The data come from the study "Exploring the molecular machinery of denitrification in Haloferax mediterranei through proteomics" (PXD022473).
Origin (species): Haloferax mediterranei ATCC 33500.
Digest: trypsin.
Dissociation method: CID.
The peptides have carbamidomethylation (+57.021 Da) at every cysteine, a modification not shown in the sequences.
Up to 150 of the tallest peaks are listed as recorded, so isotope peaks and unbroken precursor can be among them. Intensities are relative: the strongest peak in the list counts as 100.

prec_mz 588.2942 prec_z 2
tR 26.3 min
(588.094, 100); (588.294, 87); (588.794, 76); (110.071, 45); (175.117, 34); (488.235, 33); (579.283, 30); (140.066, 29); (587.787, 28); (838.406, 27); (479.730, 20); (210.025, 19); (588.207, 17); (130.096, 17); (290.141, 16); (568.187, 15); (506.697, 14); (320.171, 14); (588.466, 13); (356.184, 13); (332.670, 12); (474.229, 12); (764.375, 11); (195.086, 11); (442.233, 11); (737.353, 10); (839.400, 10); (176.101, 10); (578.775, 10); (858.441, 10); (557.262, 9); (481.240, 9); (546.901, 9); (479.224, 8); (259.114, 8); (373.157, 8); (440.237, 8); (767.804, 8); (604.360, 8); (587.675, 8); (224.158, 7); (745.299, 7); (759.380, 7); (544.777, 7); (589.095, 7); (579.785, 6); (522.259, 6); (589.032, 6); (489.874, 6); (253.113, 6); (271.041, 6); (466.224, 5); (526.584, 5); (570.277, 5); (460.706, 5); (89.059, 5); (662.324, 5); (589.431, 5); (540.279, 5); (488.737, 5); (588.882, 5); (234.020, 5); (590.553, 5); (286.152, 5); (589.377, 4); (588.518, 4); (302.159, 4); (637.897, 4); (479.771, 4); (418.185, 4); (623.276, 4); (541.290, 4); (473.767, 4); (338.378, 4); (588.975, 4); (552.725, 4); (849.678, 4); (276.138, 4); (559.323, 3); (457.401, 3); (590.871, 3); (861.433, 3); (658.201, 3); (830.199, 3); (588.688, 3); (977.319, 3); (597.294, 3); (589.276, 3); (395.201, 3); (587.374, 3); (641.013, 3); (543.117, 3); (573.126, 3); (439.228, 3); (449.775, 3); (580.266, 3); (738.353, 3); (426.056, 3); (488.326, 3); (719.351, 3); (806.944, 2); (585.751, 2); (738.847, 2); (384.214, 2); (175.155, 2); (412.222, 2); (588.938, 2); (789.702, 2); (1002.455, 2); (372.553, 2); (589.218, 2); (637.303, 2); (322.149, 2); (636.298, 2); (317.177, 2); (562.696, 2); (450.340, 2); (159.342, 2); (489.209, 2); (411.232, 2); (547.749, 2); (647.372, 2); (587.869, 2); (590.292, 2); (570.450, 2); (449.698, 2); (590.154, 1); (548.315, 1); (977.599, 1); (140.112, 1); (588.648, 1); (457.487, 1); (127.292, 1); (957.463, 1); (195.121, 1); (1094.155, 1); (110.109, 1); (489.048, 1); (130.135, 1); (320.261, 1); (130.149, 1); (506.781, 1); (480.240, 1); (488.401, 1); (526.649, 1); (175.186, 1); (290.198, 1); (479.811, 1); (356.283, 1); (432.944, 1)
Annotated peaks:
mz,ion
110.071,H immonium
175.117,y1
290.141,y2
320.171,b3-18
411.232,a4
439.228,b4
479.224,y9-18(2+)
479.730,y9-17(2+)
488.235,y9(2+)
488.737,y9(2+) 13C
522.259,b5-18
540.279,b5
544.777,y10(2+)
579.283,y5
588.294,precursor(2+)
597.294,b6
636.298,y6
719.351,y7-18
737.353,y7
738.353,y7 13C
838.406,y8
957.463,y9-18
Proposed peptide: SLHTTGAFADR
Estimated confidence: near certain
Runners-up: none
PTMs: none
Monoisotopic mass: 1174.5731 Da
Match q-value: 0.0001
Neutral mass: 1174.574 Da